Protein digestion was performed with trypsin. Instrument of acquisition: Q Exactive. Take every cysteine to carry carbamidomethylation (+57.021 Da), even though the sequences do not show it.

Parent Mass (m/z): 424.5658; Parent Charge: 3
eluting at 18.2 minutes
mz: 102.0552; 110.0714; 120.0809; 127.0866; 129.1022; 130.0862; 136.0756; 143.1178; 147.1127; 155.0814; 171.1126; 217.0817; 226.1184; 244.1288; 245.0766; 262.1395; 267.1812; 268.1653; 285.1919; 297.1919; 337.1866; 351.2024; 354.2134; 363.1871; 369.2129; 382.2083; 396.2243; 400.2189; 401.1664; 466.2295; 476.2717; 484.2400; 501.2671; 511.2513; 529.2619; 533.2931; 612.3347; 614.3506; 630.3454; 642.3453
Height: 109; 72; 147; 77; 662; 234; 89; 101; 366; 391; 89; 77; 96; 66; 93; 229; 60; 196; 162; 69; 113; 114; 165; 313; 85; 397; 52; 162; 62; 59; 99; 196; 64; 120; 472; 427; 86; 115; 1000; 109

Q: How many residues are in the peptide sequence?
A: It has 12 residues.

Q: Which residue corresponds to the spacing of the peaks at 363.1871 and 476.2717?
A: Observed 113.0846, residue mass 113.0841, matched to leucine or isoleucine (L/I).

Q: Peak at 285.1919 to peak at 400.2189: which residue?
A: Here the gap is 115.0270, a match for asparagine (N) with deamidation with its residue mass of 115.0269.

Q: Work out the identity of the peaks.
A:
630.3454	y6
129.1022	y1-H2O
529.2619	b5
533.2931	y5
382.2083	b4-H2O
155.0814	PG internal
147.1127	y1
363.1871	y3
130.0862	y1-NH3
262.1395	y2
484.2400	PGLTD internal
268.1653	b3-NH3
400.2189	b4
285.1919	b3
511.2513	b5-H2O
614.3506	a6
102.0552	imm(E)
642.3453	b6
143.1178	GL-CO internal
476.2717	y4
245.0766	N[Deamidated]E internal
171.1126	GL internal
612.3347	y6-H2O
369.2129	PGLT internal
127.0866	PG-CO internal
217.0817	TD internal
244.1288	y2-H2O
501.2671	a5
401.1664	GVN[Deamidated]E internal
267.1812	b3-H2O

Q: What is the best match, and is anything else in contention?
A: KGVN[Deamidated]EIPGLTDK
Probability: 99%

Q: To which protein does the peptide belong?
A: 40S ribosomal protein S6 (PF3D7_1342000, Q8IDR9), residues 116 to 127.

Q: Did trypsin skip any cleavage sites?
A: The count is 1, after K1.

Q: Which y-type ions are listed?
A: y1, y2, y3, y4, y5 and y6.